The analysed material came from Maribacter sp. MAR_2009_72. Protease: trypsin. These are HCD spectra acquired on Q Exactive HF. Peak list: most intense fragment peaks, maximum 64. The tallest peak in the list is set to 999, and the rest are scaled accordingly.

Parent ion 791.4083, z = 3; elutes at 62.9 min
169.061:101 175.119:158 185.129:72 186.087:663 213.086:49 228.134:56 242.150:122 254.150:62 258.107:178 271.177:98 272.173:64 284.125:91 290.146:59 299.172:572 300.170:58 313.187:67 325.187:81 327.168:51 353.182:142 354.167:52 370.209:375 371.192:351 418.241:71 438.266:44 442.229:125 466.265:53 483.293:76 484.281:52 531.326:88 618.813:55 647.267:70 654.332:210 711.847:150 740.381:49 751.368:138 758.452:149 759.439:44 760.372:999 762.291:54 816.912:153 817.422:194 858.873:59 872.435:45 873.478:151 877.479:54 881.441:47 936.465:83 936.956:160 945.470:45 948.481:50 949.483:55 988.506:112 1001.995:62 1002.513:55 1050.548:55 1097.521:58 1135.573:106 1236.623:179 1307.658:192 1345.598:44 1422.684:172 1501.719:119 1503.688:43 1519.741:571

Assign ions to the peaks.
169.06	b2-NH3+
175.12	y1+
185.13	int. IA
186.09	b2+
213.09	int. PN[Deamidated]
228.13	int. NI
242.15	int. IQ
258.11	int. QE
271.18	a3+
284.13	int. PN[Deamidated]A
290.15	y2+
299.17	b3+
313.19	int. AIQ
353.18	b4-NH3+
370.21	b4+
371.19	int. IQE
418.24	y3+
442.23	int. AIQE
466.27	b5-NH3+
483.29	b5+
531.33	y4+
618.81	y10++
647.27	int. PN[Deamidated]ATFD
654.33	y11++
711.85	y12++
751.37	y13-H2O++
758.45	y6+
760.37	y13++
816.91	y14++
872.44	y15-H2O++
873.48	y7+
881.44	y15++
936.47	y16-H2O++
936.96	y16-NH3++
945.47	y16++
988.51	y8+
1135.57	y9+
1236.62	y10+
1307.66	y11+
1422.68	y12+
1501.72	y13-H2O+
1519.74	y13+

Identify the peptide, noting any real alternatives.
ANIAIQELPN[Deamidated]ATFDDQVLKDR (confidence 99%)

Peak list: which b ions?
b2, b3, b4 and b5.

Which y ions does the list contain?
y1, y2, y3, y4, y6, y7, y8, y9, y10, y11, y12, y13, y14, y15 and y16.

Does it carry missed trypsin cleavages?
The enzyme failed to cut after K19, giving a count of 1.

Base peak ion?
Identity of m/z 760.372: y13++ - the last 13 residues (PNATFDDQVLKDR), charge 2+.